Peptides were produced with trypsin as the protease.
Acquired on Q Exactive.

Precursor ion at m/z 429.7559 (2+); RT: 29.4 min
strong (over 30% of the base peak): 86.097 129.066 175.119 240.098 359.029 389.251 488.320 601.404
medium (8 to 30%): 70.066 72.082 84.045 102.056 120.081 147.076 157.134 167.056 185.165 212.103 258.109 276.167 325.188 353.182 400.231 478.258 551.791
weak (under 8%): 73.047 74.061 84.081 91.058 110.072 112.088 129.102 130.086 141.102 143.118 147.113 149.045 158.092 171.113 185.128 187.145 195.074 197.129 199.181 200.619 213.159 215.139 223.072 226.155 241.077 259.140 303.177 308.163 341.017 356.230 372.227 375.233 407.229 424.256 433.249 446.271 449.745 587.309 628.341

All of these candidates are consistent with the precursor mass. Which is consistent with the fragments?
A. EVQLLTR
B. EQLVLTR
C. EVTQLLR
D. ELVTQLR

The peptide is EQLVLTR (B). The b and y ion matches total 3 for A, 6 for B, 1 for C and 1 for D.

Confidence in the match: confident, 99%
Ions assigned:
72.082 → immonium V
74.061 → immonium T
84.045 → immonium E-H2O
86.097 → immonium L/I
102.056 → a_1
112.088 → immonium R-NH3
158.092 → y_1-NH3
175.119 → y_1
185.165 → int LV-CO
187.145 → int LT-CO
197.129 → int LT-H2O
213.159 → int LV
215.139 → int LT
240.098 → b_2-H2O
258.109 → b_2
259.140 → y_2-NH3
276.167 → y_2
353.182 → b_3-H2O
356.230 → y_6-H2O++
372.227 → y_3-NH3
389.251 → y_3
488.320 → y_4
601.404 → y_5